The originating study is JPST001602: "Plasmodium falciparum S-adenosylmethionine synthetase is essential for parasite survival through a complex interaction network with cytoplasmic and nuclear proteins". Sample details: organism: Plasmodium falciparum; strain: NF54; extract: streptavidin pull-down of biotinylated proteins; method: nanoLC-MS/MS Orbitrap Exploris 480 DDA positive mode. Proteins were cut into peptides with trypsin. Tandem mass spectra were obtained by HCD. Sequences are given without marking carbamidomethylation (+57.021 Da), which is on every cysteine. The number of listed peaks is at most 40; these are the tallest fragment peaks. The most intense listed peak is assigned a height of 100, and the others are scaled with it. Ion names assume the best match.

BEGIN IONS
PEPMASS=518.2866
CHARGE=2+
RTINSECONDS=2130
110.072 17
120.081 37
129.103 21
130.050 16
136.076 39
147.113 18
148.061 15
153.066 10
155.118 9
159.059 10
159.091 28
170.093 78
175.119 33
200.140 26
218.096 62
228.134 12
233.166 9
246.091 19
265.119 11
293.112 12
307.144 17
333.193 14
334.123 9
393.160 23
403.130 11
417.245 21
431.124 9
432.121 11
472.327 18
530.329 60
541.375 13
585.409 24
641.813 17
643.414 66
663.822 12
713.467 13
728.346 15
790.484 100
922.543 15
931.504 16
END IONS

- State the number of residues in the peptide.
  8 amino acid residues.

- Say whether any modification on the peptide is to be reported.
  None.

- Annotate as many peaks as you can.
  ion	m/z
y1 +R	175.119
y3 +IE	417.245
y4 +L	530.329
y5 +I	643.414
y6 +F	790.484
b2 +NM	246.091
b3 +F	393.160
a2	218.096
immonium F	120.081

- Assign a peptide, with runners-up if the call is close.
  * NMFILIER (confidence 99%)

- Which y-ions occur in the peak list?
  y1, y3, y4, y5 and y6.

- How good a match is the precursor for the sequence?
  Error in ppm: +0.3 (calculated m/z 518.2864).

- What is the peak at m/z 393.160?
  Ion b3 is the peak at m/z 393.160: the first 3 residues (NMF), charge 1+.